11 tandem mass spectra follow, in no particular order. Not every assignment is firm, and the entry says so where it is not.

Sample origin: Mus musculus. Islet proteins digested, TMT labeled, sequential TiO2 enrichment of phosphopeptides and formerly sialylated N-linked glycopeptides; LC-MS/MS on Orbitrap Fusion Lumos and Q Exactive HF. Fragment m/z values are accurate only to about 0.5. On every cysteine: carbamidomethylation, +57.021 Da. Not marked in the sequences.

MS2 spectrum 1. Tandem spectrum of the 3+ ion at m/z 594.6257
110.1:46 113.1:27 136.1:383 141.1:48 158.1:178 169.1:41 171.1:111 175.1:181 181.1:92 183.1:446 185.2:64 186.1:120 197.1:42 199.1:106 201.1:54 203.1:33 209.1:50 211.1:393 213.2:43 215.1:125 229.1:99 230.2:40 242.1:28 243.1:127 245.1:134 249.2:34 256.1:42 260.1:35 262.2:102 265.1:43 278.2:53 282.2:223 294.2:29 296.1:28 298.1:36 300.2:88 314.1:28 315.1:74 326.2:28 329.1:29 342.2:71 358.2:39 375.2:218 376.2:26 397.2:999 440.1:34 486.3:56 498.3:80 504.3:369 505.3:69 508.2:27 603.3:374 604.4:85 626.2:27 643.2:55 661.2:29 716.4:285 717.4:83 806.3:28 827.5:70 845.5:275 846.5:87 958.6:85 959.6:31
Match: EDTNKKELYEN(+0.98)NKR 0.60; alternatively EDTN(+0.98)KKELYENNKR 0.20; alternatively EDTNKKELYENN(+0.98)KR 0.10
Too few site-determining ions to place the modification firmly.
Matched peaks, taking the likeliest candidate:
immonium Y 136.1
b6 716.4
b7 845.5
y1 175.1
y1-NH3 158.1
b2 245.1
b7 13C 846.5
b8 958.6
b6 13C 717.4
b8 13C 959.6

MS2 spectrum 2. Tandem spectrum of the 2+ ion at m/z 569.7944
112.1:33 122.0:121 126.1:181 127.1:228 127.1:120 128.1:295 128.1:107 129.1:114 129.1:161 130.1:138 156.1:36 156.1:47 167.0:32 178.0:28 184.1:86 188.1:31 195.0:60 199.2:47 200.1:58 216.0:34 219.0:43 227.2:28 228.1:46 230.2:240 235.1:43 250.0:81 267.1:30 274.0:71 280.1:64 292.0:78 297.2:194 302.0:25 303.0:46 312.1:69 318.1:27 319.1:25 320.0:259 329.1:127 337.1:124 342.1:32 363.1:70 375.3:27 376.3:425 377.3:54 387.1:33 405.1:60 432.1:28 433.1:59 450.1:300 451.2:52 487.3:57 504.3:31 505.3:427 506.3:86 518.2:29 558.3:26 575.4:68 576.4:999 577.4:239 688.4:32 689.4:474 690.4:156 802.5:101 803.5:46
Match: KSCAEIM(+15.99)RK 0.60; alternatively anything else 0.40
Matched peaks:
b5 576.4
b6 689.4
b3 376.3
y3 450.1
b5 13C 577.4
b6 13C 690.4
b3 13C 377.3
y3 13C 451.2
b2-NH3 199.2
b5-H2O 558.3

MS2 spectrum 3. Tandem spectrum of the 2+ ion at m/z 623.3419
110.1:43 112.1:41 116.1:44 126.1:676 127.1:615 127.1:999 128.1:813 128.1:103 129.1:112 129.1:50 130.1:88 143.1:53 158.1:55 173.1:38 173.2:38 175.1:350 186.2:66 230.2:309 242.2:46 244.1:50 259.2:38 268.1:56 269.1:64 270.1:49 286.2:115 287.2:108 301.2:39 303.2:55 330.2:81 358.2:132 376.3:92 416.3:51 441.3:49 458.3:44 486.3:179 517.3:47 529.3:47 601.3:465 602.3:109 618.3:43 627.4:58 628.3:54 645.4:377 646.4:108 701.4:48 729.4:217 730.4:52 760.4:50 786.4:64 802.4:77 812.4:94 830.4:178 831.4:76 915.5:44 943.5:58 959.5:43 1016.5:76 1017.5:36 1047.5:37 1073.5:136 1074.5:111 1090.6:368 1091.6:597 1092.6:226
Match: no reliable match

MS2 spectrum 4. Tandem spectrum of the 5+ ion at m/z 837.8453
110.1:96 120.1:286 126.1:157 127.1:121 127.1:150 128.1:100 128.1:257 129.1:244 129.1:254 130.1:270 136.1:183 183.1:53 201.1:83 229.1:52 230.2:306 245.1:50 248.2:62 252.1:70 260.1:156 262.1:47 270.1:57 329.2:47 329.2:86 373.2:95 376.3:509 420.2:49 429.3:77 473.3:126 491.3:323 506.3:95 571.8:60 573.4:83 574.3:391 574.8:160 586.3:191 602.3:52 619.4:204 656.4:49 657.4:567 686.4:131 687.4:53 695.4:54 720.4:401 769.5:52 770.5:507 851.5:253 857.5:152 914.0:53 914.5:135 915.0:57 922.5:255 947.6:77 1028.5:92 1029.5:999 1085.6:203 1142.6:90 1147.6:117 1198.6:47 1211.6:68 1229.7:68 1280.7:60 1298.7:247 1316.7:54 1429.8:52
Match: no confident match

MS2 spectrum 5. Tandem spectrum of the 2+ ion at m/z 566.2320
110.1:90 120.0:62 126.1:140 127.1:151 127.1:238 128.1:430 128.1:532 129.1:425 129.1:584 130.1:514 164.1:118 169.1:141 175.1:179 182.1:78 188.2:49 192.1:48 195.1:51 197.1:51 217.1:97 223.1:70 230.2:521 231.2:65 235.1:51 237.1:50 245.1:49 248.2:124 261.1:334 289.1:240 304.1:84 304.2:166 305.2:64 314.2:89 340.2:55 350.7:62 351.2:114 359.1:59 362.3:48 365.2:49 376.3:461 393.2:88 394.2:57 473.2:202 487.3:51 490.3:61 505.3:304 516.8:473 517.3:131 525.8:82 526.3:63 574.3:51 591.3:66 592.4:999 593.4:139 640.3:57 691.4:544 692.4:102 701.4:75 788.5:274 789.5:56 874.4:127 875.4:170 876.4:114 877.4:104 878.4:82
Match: CQSES(+79.97)VSVR 0.25; alternatively CQSESVS(+79.97)VR 0.10; alternatively DDLPY(+79.97)CLR 0.05; alternatively anything else 0.60
Matched peaks, taking the likeliest candidate:
precursor-H3PO4++ 516.8
b3 376.3
a2 261.1
b4 505.3
b2 289.1
y1 175.1
y5++ 314.2
b3-NH3 359.1
b4-H2O 487.3
b5-H3PO4 574.3

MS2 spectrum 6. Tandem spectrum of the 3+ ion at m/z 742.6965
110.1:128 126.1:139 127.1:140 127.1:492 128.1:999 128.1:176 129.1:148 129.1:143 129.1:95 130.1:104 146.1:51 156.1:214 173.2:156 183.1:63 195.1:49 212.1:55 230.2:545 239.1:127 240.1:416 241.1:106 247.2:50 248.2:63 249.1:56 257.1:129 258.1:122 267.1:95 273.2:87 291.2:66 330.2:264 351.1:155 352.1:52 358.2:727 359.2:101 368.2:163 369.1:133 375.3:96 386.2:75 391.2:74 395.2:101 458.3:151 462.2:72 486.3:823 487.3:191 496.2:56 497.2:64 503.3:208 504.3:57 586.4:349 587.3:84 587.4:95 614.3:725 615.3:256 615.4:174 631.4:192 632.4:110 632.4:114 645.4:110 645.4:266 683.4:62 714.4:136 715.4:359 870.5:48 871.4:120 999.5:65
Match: EAQRQEKKEQRQTEQT(+79.97)K picked at isotope +1 0.90
Matched peaks:
y3-H3PO4 358.2
y9++ 614.3
y2-H3PO4 230.2
a2 173.2
y3-H3PO4 13C 359.2
y16-H3PO4++ 999.5
b2-H2O 183.1
b7 870.5

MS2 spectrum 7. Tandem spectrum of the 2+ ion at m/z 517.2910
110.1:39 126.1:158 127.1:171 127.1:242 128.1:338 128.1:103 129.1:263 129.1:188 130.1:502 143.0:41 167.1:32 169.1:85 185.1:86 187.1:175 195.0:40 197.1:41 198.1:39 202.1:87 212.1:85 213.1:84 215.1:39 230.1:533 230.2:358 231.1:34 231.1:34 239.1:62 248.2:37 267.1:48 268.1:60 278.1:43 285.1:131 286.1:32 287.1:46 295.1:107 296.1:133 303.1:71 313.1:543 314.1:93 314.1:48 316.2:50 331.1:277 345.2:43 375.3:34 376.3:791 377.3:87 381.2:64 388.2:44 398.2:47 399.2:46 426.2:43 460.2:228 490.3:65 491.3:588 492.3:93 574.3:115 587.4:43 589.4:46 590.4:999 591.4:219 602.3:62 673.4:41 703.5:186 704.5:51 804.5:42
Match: KTTQ(+0.98)N(+0.98)KRR 0.70; alternatively anything else 0.30
Matched peaks:
b3-H2O or y2-H2O 313.1
b2 230.1
b3 or y2 331.1
b4 460.2
y5 703.5
y4 574.3
a2 202.1
b2-H2O 212.1
a3 303.1
y5 13C 704.5
y6 804.5

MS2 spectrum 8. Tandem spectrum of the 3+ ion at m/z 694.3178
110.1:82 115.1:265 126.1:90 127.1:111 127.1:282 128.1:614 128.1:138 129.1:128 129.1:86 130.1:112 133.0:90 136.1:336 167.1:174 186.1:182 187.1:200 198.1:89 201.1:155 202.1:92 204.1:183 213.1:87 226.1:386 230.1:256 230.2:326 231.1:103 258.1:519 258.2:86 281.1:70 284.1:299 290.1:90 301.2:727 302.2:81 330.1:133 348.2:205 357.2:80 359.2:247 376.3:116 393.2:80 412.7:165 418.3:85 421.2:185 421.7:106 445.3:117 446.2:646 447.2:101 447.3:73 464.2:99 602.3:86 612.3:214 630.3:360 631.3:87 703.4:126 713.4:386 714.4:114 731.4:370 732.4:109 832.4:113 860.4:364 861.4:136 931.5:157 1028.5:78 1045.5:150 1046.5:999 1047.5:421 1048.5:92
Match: unassigned

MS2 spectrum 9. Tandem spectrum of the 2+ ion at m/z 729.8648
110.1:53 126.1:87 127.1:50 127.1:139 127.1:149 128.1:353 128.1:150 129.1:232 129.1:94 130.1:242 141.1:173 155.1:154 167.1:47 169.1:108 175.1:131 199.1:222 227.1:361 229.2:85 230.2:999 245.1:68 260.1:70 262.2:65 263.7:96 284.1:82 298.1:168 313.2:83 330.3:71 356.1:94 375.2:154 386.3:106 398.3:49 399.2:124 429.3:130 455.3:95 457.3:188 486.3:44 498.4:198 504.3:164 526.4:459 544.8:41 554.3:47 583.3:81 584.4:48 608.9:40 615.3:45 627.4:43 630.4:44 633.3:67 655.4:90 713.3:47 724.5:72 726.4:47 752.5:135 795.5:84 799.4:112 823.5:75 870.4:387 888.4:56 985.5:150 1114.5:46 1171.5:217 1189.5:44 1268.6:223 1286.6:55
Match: LLATN(+0.98)LY(+79.97)NWLR picked at isotope +1 0.45; alternatively LLATNLY(+79.97)N(+0.98)WLR picked at isotope +1 0.20; alternatively RIQKY(+79.97)SEGEIR 0.05; alternatively anything else 0.30
Matched peaks, taking the likeliest candidate:
b7 870.4
b2 227.1
a2 199.1
b3 298.1
y1 175.1
b4 399.2
a5 486.3
b6 627.4

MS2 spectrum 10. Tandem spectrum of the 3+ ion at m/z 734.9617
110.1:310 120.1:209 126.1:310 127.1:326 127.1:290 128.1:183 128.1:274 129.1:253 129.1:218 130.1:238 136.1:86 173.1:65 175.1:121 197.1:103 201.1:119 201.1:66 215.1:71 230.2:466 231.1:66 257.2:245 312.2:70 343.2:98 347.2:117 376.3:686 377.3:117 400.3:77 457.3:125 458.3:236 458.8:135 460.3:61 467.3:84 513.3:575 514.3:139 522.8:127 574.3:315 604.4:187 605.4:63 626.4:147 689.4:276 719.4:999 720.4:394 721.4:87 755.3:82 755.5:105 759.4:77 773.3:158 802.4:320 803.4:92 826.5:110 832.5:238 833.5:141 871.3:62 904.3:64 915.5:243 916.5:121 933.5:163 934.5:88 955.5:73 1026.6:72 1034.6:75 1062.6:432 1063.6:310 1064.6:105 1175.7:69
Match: KM(+15.99)T(+79.97)FS(+79.97)EYPY(+79.97)NNLRKR 0.30; alternatively KM(+15.99)TFS(+79.97)EY(+79.97)PY(+79.97)NNLRKR 0.15; alternatively KM(+15.99)T(+79.97)FS(+79.97)EY(+79.97)PYNNLRKR 0.10; alternatively KM(+15.99)T(+79.97)FSEY(+79.97)PY(+79.97)NNLRKR 0.10; alternatively anything else 0.35
Too few site-determining ions to place the modification firmly.
Matched peaks, taking the likeliest candidate:
y3++ 230.2
b6-H3PO4 802.4
y13-H3PO4++ 915.5
immonium F 120.1
b4 604.4
b3 457.3
y1 175.1
b6-H3PO4 13C 803.4
immonium Y 136.1
b10++ 759.4
y13-H2O++ 955.5
y7-NH3 1026.6
b4 13C 605.4

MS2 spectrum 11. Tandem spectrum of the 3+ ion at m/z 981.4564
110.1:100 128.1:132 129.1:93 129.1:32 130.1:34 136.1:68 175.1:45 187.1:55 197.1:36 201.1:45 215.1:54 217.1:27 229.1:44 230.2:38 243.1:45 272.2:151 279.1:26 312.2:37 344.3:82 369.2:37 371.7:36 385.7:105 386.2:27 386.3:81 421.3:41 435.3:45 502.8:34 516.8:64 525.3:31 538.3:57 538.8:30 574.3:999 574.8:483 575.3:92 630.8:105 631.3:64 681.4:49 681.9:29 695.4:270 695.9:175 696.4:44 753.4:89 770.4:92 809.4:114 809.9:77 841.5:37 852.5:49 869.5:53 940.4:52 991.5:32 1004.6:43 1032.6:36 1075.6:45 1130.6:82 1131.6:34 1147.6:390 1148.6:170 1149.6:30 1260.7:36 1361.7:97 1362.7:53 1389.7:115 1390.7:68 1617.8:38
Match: unassigned